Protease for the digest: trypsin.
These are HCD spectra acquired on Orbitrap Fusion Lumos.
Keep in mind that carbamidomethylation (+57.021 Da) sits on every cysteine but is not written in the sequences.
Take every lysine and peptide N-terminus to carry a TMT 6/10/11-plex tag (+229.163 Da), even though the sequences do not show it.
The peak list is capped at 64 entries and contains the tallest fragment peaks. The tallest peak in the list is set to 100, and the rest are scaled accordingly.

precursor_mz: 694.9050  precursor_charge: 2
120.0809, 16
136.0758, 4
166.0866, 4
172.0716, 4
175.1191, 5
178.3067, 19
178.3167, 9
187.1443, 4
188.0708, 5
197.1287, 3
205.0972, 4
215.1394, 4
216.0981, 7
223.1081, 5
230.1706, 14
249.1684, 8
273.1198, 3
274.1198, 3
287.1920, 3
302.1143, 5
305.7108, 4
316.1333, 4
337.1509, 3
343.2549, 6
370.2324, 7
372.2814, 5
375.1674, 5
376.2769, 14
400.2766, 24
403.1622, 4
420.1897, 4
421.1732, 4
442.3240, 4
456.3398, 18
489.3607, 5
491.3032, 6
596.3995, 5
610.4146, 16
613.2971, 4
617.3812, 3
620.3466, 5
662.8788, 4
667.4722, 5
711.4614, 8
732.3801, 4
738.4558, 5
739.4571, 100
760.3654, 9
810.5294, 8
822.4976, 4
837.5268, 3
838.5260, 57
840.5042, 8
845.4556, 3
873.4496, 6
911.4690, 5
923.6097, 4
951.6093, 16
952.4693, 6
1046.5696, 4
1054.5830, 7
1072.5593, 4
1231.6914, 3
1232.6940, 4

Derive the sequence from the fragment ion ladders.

Neutral mass 1387.795 Da (precursor m/z 694.9050, 2+).

y series, C-terminal end first, starting from the mass of water plus a proton (19.018):
y1 166.0866: +147.0688 = F
y2 223.1081: +57.0215 = G
y3 337.1509: +114.0428 = N
Beyond the last y ion, up to the whole peptide (MH+): 1051.65 = a gap, left open

Take a proton (1.007) as the start and read the b series from the N-terminus:
b1 287.1920: +286.1847 = G with the terminal +229.16
b2 400.2766: +113.0846 = L/I
b4 610.4146: +210.1380 = perhaps L/I + P (order unknown)
b5 739.4571: +129.0425 = E
b6 838.5260: +99.0689 = V
b7 951.6093: +113.0833 = L/I

Between the cleavages of b 951.6093 and y 337.1509, by the precursor mass: 101.05 = T

These singly charged ions give only part of the sequence: GL{210.1380}EVLTNGF. L = Leu or Ile.

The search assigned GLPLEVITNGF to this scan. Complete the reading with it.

Gap 210.1380 -> PL (210.137)
Peptide mass: 1387.791 Da (calculated).

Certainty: confident, 99%
Annotated peaks: 166.0866 y1 +F | 223.1081 y2 +G | 337.1509 y3 +N | 287.1920 b1 +G | 400.2766 b2 +L | 610.4146 b4 +PL | 739.4571 b5 +E | 838.5260 b6 +V | 951.6093 b7 +I | 205.0972 y2-H2O | 420.1897 y4-H2O | 421.1732 y4-NH3 | 372.2814 a2 | 711.4614 a5 | 810.5294 a6 | 923.6097 a7 | 172.0716 internal-NG | 187.1443 internal-IT-CO | 197.1287 internal-IT-H2O | 215.1394 internal-IT | 216.0981 internal-TN | 273.1198 internal-TNG | 120.0809 imm F | 230.1706 intact tag